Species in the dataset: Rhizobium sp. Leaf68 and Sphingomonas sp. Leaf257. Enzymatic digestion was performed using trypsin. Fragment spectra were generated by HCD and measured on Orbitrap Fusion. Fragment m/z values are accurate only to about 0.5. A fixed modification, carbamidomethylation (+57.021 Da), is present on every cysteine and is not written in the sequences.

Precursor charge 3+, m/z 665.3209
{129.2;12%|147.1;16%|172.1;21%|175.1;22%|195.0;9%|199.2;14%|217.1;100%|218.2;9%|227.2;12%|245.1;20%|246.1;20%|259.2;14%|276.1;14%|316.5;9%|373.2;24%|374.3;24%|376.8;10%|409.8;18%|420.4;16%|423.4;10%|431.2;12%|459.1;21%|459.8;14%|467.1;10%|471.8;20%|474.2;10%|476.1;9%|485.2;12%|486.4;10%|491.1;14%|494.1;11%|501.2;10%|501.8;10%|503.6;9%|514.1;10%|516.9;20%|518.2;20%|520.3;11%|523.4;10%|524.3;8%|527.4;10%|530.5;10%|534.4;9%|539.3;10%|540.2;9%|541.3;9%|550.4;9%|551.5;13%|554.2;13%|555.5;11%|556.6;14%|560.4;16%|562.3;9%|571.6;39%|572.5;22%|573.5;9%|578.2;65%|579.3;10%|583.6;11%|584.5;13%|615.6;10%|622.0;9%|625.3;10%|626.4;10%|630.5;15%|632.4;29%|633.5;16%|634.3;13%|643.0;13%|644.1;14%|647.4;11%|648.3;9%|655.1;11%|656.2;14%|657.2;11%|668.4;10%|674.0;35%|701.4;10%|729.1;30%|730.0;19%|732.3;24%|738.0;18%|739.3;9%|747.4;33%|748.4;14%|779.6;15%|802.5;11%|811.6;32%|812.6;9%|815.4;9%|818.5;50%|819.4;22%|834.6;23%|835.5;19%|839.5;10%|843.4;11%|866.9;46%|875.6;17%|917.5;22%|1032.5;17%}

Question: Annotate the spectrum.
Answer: y1 +R (175.1) | y4 +GAK (431.2) | y6 +NS (632.4) | y7 +D (747.4) | y8 +A (818.5) | y9 +V (917.5) | y10 +D (1032.5) | y10 2+ (516.9) | y12 2+ +NL (630.5) | y13 2+ +S (674.0) | y14 2+ +Q (738.0) | y15 2+ +M(+15.99) (811.6) | y16 2+ +Q (875.6) | b2 +MI (245.1) | b3 +Q (373.2) | b4 +M(+15.99) (520.3) | b9 2+ (539.3) | a2 (217.1) | y3 or y7 2+ (374.3) | y7 iso1 (748.4) | y8 iso1 (819.4)

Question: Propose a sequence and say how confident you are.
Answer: MIQM(+15.99)QSNLDVADNSGAKR (confident)

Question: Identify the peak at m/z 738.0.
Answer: m/z 738.0 is labelled y14 2+, which refers to the last 14 residues (QSNLDVADNSGAKR), charge 2+.

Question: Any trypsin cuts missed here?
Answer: Uncut after K17; total 1.

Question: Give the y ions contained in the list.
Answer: y1, y4, y6, y7, y8, y9, y10, y12, y13, y14, y15 and y16.

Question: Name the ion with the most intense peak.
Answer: m/z 217.1 is identified as a2, representing the first 2 residues (MI), charge 1+, minus CO.